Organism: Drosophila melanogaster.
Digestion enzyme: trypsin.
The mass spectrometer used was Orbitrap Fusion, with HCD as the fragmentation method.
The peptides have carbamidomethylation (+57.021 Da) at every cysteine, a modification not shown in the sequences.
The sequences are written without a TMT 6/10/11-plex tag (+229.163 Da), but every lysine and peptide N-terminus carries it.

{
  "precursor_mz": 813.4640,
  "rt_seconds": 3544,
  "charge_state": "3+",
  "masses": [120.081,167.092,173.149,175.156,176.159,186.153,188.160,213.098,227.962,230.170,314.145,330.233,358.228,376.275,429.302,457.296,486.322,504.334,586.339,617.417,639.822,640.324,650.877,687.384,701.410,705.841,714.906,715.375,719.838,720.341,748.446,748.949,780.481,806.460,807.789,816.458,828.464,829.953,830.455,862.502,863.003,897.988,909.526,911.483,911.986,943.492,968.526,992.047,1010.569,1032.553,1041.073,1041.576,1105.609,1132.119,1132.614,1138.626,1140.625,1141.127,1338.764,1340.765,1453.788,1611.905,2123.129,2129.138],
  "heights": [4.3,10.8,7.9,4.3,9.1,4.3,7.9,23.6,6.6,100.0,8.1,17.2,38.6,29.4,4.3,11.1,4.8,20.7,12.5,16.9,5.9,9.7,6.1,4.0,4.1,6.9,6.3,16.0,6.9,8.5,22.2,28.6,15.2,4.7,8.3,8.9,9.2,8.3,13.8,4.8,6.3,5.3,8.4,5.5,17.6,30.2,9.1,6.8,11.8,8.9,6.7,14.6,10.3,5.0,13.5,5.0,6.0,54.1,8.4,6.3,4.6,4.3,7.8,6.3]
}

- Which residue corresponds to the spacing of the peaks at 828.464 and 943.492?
  The observed gap, 115.028, agrees with the residue mass of aspartate (D), 115.027.

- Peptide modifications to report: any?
  No, there is none to report.

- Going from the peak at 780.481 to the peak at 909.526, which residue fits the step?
  They sit 129.045 apart, and that matches glutamate (E) (residue mass 129.043).

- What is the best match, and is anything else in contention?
  1. QVEEIDKQTEYLQK (firm, 99%)

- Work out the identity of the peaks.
  - 376.275: y(1)
- 504.334: y(2)
- 617.417: y(3)
- 780.481: y(4)
- 909.526: y(5)
- 1010.569: y(6)
- 1138.626: y(7)
- 748.446: y(8)++
- 862.502: y(10)++
- 1041.073: y(13)++
- 358.228: b(1)
- 457.296: b(2)
- 586.339: b(3)
- 715.375: b(4)
- 828.464: b(5)
- 943.492: b(6)
- 650.877: b(7)++
- 714.906: b(8)++
- 829.953: b(10)++
- 911.483: b(11)++
- 486.322: y(2)-H2O
- 330.233: a(1)
- 429.302: a(2)
- 687.384: a(4)
- 807.789: prec-NH3+++
- 230.170: cleaved tag
- 748.949: y(8)++ isotope
- 830.455: b(10)++ isotope
- 863.003: y(10)++ isotope
- 1041.576: y(13)++ isotope

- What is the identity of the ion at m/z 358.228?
  That's b(1) at m/z 358.228, in other words the first residue (Q), charge 1+.